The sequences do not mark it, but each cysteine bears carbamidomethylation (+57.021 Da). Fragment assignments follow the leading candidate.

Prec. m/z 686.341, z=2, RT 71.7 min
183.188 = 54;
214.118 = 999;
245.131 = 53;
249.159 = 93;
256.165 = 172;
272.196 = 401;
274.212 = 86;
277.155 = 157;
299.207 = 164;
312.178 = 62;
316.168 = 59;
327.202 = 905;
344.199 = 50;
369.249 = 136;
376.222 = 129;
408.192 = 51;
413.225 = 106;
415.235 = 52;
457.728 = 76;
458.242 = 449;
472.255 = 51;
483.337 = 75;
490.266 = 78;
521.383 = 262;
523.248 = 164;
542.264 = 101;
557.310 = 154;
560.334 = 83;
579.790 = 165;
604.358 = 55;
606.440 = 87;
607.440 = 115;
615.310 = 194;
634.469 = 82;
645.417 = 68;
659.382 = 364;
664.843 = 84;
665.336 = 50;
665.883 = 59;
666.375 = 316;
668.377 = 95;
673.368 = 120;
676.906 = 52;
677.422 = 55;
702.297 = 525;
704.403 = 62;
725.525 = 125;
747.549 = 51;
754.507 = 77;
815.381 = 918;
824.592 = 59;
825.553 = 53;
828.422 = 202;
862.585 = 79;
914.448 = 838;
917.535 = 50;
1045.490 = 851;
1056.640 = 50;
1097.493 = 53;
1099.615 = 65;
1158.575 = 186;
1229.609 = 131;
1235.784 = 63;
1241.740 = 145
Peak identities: 214.118 b2 | 815.381 y6 | 327.202 b3 | 1045.490 y8 | 914.448 y7 | 702.297 y5 | 458.242 b4 | 615.310 y10^2+ | 1158.575 y9 | 579.790 y9^2+ | 299.207 a3 | 523.248 y8^2+ | 557.310 b5 | 1229.609 y10 | 413.225 y3 | 542.264 y4 | 457.728 y7^2+ | 312.178 y2 | 316.168 internal ALM | 245.131 internal LM | 415.235 internal ALMV | 408.192 y6^2+ | 344.199 internal LMV
What it could be:
1. (carb)-VALMVLCETHR (prob. 0.90)
Calculated mass: 1370.6799 Da
Bonds covered: 9 of 10
Measured neutral mass: 1370.667 Da
Order not shown by the fragments: H10-R11

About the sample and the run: Derived from Homo sapiens. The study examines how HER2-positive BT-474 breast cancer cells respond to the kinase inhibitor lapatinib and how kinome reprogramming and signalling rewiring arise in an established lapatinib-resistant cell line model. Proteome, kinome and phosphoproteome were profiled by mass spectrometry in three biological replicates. Experimental condition: strain: BT-474; material: cultured breast cancer cells; extract: full proteome, hydrophilic strong anion exchange fractionation; fraction: 6. Proteolysis: trypsin. Fragmentation | HCD.